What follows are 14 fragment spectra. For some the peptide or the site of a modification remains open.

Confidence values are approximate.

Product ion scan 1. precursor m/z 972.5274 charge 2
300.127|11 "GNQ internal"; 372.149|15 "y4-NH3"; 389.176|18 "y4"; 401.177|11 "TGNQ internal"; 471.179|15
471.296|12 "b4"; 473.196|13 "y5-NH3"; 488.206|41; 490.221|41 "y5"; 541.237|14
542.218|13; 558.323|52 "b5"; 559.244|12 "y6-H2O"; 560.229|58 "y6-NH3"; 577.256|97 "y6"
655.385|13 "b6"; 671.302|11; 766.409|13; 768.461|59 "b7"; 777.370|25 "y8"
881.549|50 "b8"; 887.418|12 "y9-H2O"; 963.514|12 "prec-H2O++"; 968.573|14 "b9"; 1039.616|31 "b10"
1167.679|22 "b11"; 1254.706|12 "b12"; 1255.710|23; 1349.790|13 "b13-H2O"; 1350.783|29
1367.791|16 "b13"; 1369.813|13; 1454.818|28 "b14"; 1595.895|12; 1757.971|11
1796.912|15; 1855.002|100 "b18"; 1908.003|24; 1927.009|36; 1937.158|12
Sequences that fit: {"IPFISPLLSAQSISTGNQA": "99%"}

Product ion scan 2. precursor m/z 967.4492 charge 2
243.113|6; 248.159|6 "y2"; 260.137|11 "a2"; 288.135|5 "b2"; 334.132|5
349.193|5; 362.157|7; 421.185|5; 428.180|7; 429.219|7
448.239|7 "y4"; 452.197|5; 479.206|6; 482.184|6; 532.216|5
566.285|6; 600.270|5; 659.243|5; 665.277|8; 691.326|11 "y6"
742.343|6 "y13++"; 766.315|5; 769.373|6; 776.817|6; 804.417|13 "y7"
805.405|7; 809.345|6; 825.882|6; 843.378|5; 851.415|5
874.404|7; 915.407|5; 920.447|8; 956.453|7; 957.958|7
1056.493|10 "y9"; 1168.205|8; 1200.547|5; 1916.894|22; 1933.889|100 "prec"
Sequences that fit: {"TWYANEIHN[+0.9840]LQDAETK": "85%"}

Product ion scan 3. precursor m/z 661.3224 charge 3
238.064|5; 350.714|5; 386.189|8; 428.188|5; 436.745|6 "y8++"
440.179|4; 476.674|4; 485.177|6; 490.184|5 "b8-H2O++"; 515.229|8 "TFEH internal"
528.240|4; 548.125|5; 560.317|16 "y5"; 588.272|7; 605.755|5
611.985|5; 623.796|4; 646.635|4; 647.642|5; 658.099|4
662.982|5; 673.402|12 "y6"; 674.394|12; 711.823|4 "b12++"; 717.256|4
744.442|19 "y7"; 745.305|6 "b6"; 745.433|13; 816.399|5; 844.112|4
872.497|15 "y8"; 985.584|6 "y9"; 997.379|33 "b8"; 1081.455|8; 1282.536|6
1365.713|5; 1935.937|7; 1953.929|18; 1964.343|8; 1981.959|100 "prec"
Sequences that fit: {"M[+15.9949]HT[-18.0106]TFEHDIQALGTQVR": "15%", "M[+15.9949]HTT[-18.0106]FEHDIQALGTQVR": "15%", "M[+15.9949]HTTFE[-18.0106]HDIQALGTQVR": "5%"}
These differ only in where the modification sits.

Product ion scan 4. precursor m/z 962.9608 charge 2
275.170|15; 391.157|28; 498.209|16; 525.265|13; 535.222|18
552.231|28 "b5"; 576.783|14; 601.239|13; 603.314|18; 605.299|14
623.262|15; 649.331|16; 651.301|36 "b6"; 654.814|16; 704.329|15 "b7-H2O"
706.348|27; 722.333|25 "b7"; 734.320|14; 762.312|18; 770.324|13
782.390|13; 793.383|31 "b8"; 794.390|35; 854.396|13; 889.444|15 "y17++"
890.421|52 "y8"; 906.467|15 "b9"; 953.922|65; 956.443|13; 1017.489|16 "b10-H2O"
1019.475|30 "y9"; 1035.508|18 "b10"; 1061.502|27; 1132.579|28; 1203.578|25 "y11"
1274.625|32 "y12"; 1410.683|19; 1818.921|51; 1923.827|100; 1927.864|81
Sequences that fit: {"FTTSDVAAIETDKEGVQN": "90%"}

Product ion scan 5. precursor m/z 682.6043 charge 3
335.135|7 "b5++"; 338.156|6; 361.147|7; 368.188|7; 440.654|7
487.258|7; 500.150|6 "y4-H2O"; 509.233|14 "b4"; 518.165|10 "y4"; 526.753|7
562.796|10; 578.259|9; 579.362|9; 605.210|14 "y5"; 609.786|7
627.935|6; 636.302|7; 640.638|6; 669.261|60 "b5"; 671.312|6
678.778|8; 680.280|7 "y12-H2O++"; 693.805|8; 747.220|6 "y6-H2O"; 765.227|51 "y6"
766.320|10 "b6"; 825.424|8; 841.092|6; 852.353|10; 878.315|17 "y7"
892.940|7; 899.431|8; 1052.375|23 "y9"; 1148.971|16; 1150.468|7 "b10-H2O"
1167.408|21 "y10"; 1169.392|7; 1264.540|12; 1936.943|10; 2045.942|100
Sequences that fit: {"HLEEC[+57.0215]PLDSSLC[+57.0215]SDHSC[+57.0215]": "99%"}

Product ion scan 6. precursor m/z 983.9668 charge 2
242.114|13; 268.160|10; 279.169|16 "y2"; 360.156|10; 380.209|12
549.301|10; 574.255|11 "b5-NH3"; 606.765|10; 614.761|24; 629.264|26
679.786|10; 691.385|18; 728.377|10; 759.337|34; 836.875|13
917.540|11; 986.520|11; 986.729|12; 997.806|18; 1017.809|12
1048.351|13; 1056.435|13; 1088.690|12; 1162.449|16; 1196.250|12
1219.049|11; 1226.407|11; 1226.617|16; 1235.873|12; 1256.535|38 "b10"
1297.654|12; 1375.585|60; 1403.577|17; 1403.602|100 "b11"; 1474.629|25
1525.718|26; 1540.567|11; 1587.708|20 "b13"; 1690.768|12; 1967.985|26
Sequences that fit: {"LQEGYDHSYYFIATFI": "55%"}

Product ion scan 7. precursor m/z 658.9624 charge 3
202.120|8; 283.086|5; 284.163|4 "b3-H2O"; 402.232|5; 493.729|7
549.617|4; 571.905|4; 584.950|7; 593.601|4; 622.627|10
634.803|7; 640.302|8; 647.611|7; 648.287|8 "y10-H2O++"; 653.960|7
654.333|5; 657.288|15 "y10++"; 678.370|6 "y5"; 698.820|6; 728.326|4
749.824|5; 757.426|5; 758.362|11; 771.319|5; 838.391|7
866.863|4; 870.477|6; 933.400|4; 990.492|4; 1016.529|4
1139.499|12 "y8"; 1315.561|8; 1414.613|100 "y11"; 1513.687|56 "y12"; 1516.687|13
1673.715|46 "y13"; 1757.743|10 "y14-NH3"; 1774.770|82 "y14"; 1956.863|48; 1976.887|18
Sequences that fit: {"SLTC[+57.0215]VTSSC[+57.0215]WDRPYSR": "90%"}

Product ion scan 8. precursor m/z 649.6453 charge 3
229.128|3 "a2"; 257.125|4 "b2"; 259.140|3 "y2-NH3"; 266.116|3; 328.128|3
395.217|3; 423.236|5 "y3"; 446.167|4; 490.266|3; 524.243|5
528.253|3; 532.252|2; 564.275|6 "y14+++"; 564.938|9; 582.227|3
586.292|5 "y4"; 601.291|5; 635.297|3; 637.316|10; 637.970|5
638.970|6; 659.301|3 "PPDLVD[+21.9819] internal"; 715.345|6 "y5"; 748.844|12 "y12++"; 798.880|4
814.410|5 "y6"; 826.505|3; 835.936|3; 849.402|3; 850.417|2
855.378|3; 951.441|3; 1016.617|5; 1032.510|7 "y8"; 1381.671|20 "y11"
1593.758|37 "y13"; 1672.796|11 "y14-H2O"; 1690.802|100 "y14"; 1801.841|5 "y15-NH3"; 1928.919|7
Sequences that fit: {"QQPPDLVDFAVEYFTR + a sodium ion in place of a proton (+21.982 Da) (site open)": "90%"}

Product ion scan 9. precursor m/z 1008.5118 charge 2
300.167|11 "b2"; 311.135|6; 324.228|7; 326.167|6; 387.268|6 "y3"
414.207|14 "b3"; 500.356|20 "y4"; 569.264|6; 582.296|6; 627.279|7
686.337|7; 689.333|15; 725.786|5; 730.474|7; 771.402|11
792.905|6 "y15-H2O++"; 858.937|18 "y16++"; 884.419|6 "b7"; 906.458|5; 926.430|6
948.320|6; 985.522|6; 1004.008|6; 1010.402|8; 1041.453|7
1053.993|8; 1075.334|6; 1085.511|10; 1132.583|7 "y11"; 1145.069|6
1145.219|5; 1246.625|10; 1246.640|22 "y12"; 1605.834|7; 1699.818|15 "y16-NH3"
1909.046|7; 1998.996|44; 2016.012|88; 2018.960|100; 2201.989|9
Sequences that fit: {"IWNLNENSN[+0.9840]GGSTQLVLR": "80%", "IWNLNENSNGGSTQ[+0.9840]LVLR": "5%"}
These differ only in where the modification sits.

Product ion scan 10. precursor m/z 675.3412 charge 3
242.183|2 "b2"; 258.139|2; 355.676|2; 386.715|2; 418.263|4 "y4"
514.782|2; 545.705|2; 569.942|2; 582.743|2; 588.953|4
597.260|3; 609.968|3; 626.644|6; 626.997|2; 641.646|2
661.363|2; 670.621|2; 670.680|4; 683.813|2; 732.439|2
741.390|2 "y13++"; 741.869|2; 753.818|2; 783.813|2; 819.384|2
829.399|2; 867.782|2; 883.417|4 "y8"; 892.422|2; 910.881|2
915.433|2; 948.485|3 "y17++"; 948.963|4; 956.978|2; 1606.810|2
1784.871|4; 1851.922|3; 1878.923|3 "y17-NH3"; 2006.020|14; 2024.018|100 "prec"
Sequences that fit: {"KLEGDLKDLELQADSAIK with a calcium ion in place of two protons (+37.947 Da) (unlocalised)": "40%"}

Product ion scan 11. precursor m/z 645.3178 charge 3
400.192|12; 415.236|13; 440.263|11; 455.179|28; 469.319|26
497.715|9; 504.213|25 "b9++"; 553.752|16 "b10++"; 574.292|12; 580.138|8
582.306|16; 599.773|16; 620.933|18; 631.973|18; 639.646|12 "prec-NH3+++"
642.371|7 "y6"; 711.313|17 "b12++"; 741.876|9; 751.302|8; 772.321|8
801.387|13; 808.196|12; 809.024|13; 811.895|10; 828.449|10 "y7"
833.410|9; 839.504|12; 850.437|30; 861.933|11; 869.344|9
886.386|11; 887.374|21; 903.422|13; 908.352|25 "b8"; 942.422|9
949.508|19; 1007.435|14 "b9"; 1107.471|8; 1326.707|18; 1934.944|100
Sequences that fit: {"DVTHSTMNVVWEPVLGK, carrying a sodium ion in place of a proton (+21.982 Da) at an undetermined site": "40%"}

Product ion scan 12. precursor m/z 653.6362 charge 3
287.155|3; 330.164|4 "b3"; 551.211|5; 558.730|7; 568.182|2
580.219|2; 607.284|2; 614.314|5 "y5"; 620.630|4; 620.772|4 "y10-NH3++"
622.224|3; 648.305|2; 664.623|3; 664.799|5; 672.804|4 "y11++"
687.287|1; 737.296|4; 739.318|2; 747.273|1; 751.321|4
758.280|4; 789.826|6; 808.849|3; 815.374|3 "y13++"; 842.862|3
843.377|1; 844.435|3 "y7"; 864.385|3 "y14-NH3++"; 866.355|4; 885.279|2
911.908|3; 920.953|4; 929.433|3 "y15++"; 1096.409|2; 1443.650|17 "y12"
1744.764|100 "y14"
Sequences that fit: {"TIDWVSFVEVMPQNQK with a calcium ion in place of two protons (+37.947 Da) (unlocalised)": "40%"}

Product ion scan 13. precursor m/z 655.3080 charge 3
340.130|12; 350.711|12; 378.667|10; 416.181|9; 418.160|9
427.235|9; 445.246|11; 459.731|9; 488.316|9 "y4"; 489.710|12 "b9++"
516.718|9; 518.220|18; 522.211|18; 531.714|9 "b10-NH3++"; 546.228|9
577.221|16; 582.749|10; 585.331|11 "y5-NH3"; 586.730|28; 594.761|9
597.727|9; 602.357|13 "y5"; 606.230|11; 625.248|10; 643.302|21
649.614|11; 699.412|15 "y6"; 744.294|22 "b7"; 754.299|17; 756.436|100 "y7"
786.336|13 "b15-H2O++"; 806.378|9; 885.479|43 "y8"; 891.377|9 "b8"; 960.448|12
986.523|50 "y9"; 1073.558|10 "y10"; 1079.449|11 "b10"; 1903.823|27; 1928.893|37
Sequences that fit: {"AADKDT[-18.0106]C[+57.0215]FSTEGPNLVTR": "15%", "AAD[-18.0106]KDTC[+57.0215]FSTEGPNLVTR": "10%", "AADKD[-18.0106]TC[+57.0215]FSTEGPNLVTR": "10%"}
These differ only in where the modification sits.

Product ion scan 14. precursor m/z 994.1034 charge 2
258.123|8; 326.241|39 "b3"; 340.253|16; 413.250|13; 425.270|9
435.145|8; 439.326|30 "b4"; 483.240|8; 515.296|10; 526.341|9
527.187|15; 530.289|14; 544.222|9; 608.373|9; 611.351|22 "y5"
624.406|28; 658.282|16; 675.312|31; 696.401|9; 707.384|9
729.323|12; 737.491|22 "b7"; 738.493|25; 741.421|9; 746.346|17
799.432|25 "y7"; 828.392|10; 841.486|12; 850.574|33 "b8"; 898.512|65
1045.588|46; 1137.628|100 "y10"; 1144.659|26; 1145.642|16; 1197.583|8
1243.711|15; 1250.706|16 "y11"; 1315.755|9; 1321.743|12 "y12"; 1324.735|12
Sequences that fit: {"VLLLVQALPQISTPPEIR": "90%"}

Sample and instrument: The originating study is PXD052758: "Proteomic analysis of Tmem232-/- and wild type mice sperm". The sample was sourced from Mus musculus. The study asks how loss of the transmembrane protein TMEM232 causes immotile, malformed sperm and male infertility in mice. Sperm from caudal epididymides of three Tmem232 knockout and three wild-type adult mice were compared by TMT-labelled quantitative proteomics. Cleavage enzyme: trypsin. The spectra were recorded on timsTOF Pro. The software merged each recognised isotope cluster into one peak at charge 1.